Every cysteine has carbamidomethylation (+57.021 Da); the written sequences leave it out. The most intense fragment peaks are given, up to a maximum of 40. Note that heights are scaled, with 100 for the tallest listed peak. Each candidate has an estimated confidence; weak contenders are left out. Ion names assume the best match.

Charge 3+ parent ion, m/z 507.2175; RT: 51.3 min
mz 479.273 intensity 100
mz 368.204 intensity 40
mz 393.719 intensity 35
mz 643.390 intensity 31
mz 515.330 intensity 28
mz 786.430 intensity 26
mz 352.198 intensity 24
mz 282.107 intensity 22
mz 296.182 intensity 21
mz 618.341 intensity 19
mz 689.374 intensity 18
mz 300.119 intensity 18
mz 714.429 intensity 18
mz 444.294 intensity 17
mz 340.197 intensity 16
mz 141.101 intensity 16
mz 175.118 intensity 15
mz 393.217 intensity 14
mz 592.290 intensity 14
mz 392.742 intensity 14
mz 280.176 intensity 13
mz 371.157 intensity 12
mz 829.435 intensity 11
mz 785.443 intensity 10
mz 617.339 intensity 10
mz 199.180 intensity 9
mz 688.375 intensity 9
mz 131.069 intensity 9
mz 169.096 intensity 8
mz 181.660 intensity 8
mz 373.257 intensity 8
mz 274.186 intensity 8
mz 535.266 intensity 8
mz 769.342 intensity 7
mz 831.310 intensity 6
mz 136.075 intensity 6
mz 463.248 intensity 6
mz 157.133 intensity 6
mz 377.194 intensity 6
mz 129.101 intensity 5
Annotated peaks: y1+ at 175.118 | y3+ at 377.194 | y5+ at 535.266 | y6+ at 592.290 | b7+ at 831.310 | imm Y at 136.075
Call: WHDGDYGPGSAMAR
Match probability: 90%
Backbone bonds with an ion: 5 of 13 | From protein: Uncharacterized protein Rv0877 (Rv0877, P9WKR3) | Organism: Mycobacterium tuberculosis | Observed mass: 1518.631 Da

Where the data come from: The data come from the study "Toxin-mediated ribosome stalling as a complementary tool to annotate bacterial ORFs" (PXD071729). Source organism: Mycobacterium tuberculosis H37Rv. The digest was prepared with trypsin. The data come from Orbitrap Eclipse.